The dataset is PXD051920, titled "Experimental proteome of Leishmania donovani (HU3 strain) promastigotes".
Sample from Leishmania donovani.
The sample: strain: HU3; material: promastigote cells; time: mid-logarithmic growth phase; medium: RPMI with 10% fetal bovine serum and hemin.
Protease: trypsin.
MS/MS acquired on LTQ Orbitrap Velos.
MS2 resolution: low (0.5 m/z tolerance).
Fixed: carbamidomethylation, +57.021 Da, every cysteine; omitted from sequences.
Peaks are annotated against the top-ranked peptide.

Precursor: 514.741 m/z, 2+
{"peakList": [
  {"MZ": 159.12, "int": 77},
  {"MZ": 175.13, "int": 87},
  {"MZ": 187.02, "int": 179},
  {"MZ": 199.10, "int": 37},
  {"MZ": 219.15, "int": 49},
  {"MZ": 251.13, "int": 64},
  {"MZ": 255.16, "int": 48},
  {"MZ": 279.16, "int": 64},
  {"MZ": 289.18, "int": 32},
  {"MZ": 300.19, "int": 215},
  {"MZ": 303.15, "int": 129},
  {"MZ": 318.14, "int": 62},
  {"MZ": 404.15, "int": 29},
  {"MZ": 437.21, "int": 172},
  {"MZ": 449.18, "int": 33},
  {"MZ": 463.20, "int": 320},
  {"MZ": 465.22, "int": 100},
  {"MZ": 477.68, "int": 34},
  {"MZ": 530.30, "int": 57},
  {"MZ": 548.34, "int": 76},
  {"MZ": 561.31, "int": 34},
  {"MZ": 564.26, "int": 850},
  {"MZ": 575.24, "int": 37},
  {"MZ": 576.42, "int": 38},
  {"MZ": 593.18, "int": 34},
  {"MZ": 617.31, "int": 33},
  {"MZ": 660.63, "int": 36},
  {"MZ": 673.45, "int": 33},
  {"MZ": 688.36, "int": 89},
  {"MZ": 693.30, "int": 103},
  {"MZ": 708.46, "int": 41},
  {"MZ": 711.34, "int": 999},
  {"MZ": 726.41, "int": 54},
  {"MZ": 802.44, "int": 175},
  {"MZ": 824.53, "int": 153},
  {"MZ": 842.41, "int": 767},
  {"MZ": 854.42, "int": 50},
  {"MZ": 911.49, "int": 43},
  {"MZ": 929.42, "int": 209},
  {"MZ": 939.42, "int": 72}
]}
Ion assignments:
175.13: y1 +R
303.15: y3 +GA
463.20: y4 +C
564.26: y5 +T
711.34: y6 +F
842.41: y7 +M
929.42: y8 +S
187.02: b2 +VS
318.14: b3 +M
465.22: b4 +F
726.41: b6 +TC
854.42: b8 +GA
693.30: y6-H2O
911.49: y8-H2O
300.19: b3-H2O
548.34: b5-H2O
159.12: a2
437.21: a4
Likeliest peptide: VSMFTCGAR
P(correct): 99%
Elemental formula: C42H69N13O13S2
Monoisotopic mass: 1027.4579 Da
Bonds covered: 7 of 8
Source protein: Isopentenyl-diphosphate delta-isomerase (Type II), putative (CGC20_14125, A0A3Q8IQB4)
Protein positions: 333-341
Protein's organism: Leishmania donovani
Observed mass: 1027.467 Da
Stretches of unproven order: G7-A8